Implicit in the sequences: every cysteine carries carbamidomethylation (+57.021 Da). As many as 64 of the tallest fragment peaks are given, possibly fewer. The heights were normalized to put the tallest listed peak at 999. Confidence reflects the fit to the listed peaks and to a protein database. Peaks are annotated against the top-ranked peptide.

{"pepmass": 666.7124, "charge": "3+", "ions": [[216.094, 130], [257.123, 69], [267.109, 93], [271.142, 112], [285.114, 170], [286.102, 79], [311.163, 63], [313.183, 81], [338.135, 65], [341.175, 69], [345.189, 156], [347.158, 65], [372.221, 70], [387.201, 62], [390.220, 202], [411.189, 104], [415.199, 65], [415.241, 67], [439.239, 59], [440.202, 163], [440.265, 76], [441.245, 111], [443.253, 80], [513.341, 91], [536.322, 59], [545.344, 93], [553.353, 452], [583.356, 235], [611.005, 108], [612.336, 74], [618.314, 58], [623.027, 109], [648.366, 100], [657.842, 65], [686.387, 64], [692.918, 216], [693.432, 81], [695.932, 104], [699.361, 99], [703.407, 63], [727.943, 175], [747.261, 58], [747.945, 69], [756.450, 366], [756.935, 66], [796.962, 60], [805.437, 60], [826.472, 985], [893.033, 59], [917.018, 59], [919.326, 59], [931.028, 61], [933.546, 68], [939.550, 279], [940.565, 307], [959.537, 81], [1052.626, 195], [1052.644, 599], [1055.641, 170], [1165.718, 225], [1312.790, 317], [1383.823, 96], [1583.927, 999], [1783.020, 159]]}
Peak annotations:
| m/z | ion |
|---|---|
| 440.265 | y3 +HKR |
| 553.353 | y4 +L |
| 826.472 | y6 +CL |
| 939.550 | y7 +L |
| 1052.644 | y8 +L |
| 1165.718 | y9 +L |
| 583.356 | y9 2+ |
| 1312.790 | y10 +F |
| 1383.823 | y11 +A |
| 727.943 | y12 2+ +A |
| 756.450 | y13 2+ +G |
| 1783.020 | y16 +SLA |
| 216.094 | b2 +NT |
| 536.322 | y4-NH3 |
| 747.945 | y13-NH3 2+ |
| 933.546 | y17-H2O 2+ |
| 285.114 | b3-H2O |
| 286.102 | b3-NH3 |
| 387.201 | internal LLC |
Best candidate: NTSLAGAAFLLLCLLHKR, 99%
Modified residues: only the fixed ones
Share of listed intensity explained: 47%
Cleavages seen: 11 of 17
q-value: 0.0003
Measured neutral mass: 1997.115 Da
Residues the ladder does not order: N1-T2, S3-A5, C13-L14, H16-R18

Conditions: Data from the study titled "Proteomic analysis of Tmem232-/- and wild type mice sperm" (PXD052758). Biological source: Mus musculus. Sample conditions: material: sperm from caudal epididymis; time: 8 weeks old; multiplexed genotypes: Tmem232 knockout and wild type. The proteins underwent trypsin digestion. Data acquired on timsTOF Pro. The peak lists were processed by MaxQuant, which moves fragments of known charge to their 1+ m/z.